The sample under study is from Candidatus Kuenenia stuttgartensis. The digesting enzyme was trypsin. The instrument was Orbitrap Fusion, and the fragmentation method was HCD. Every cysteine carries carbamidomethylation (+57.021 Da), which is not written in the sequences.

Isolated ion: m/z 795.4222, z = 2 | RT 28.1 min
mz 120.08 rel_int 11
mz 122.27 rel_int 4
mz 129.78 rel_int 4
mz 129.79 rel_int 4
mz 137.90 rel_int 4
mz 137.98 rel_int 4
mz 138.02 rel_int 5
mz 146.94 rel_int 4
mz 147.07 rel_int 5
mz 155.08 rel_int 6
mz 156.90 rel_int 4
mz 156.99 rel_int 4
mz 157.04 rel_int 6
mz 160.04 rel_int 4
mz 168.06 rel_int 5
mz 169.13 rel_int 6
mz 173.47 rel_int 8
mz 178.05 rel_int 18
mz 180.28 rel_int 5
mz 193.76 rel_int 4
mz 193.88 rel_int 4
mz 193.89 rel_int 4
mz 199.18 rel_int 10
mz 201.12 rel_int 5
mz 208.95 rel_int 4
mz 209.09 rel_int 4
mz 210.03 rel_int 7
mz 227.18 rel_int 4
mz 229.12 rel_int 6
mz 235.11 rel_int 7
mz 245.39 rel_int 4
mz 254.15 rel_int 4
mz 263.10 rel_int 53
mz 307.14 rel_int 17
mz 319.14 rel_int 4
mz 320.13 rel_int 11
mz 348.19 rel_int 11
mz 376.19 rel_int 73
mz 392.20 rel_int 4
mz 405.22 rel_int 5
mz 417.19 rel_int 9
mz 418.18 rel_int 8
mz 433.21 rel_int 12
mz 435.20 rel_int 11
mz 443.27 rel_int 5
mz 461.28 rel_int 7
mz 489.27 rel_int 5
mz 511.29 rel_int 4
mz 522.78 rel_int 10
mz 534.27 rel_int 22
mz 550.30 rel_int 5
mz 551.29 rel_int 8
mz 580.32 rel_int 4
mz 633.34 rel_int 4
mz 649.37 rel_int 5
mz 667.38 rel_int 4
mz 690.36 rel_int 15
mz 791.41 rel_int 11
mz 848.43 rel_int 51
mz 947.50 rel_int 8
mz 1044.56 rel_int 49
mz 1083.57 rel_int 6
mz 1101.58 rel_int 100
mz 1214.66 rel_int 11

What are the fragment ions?
m/z 307.14: y2
m/z 435.20: y3
m/z 534.27: y4
m/z 633.34: y5
m/z 690.36: y6
m/z 791.41: y7
m/z 848.43: y8
m/z 947.50: y9
m/z 1044.56: y10
m/z 522.78: y10^2+
m/z 1101.58: y11
m/z 551.29: y11^2+
m/z 1214.66: y12
m/z 263.10: b2
m/z 376.19: b3
m/z 489.27: b4
m/z 417.19: y3-H2O
m/z 418.18: y3-NH3
m/z 1083.57: y11-H2O
m/z 235.11: a2
m/z 348.19: a3
m/z 461.28: a4
m/z 155.08: internal GP
m/z 199.18: internal LI-CO
m/z 201.12: internal DL-CO
m/z 227.18: internal LI
m/z 229.12: internal DL
m/z 254.15: internal GPV
m/z 511.29: internal PVGTGV
m/z 120.08: F immonium

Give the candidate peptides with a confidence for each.
FDLIGPVGTGVVQCK
Certainty: high, 99%

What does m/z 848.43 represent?
Assignment for m/z 848.43: y8, i.e. the last 8 residues (GTGVVQCK), charge 1+.

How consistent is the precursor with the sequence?
A theoretical m/z of 795.4214 puts the error at +1.0 ppm.

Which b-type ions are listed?
b2, b3 and b4.

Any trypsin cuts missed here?
None present.